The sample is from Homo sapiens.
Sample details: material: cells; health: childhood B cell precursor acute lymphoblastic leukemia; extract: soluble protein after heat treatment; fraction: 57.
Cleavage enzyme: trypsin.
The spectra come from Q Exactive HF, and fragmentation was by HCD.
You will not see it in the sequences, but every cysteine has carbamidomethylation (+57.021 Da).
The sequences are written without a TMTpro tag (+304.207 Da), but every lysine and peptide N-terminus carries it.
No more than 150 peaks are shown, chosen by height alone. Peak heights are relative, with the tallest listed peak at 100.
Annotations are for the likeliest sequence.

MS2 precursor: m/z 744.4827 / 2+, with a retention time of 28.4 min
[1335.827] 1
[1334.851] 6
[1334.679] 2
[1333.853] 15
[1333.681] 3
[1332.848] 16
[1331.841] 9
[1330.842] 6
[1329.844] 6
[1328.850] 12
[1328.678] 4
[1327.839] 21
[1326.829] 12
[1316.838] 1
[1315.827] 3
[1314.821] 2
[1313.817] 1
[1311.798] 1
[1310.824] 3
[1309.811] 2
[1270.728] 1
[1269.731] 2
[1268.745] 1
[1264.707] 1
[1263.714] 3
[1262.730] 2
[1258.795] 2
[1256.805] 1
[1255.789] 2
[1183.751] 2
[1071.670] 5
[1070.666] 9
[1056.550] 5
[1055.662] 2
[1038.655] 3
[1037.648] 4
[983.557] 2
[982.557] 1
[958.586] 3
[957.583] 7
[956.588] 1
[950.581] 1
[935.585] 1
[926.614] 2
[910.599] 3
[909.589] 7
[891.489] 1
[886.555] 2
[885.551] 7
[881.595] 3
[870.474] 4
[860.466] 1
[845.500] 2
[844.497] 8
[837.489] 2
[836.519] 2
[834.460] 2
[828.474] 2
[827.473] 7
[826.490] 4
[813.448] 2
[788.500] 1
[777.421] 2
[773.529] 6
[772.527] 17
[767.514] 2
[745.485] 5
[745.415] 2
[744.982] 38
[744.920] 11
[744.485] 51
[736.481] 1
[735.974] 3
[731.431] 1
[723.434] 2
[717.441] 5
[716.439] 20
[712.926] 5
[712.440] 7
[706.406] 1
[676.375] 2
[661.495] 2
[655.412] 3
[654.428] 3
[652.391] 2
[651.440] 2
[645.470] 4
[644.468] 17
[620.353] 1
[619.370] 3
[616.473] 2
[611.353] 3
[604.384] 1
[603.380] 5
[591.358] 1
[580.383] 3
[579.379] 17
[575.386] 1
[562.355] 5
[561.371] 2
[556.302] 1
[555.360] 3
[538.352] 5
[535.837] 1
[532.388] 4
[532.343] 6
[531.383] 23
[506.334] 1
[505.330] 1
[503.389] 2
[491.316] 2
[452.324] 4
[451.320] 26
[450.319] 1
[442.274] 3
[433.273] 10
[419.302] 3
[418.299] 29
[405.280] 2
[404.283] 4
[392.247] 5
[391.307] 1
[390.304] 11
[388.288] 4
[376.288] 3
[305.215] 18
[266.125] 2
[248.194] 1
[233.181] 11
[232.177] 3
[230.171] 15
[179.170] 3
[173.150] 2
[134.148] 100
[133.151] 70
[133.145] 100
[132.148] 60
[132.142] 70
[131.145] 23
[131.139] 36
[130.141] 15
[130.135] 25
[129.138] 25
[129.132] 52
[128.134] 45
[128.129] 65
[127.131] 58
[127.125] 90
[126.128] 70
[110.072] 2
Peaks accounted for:
  451.320 y1 +K
  579.379 y2 +Q
  716.439 y3 +H
  844.497 y4 +Q
  957.583 y5 +I
  1070.666 y6 +L
  535.837 y6++
  418.299 b1 +I
  531.383 b2 +L
  644.468 b3 +I
  772.527 b4 +Q
  909.589 b5 +H
  1037.648 b6 +Q
  561.371 y2-H2O
  562.355 y2-NH3
  826.490 y4-H2O
  827.473 y4-NH3
  390.304 a1
  503.389 a2
  616.473 a3
  881.595 a5
  735.974 parent-NH3++
  744.485 parent++
  266.125 int(QH)
  110.072 imm H
  305.215 intact tag
  126.128 reporter ion
  127.125 reporter ion
  127.131 reporter ion
  128.129 reporter ion
  128.134 reporter ion
  129.132 reporter ion
  129.138 reporter ion
  130.135 reporter ion
  130.141 reporter ion
  131.139 reporter ion
  131.145 reporter ion
  132.142 reporter ion
  132.148 reporter ion
  133.145 reporter ion
  133.151 reporter ion
  134.148 reporter ion
  391.307 a1 13C
  419.302 b1 13C
  452.324 y1 13C
  532.388 b2 13C
  580.383 y2 13C
  645.470 b3 13C
  717.441 y3 13C
  736.481 parent-NH3++ 13C
  744.982 parent++ 13C
  745.485 parent++ 13C2
  773.529 b4 13C
  828.474 y4-NH3 13C
  845.500 y4 13C
  910.599 b5 13C
  958.586 y5 13C
  1038.655 b6 13C
  1071.670 y6 13C
Rank 1: ILIQHQK (secure)
Modifications: only the fixed ones | Formula: C56[13C]14H120N14[15N]4O16 | Mass error: +1.9 ppm | Explained intensity: 79% | Bond coverage: 6 of 6 | Taxon: Homo sapiens | Measured neutral mass: 1486.951 Da | Stretches of unproven order: none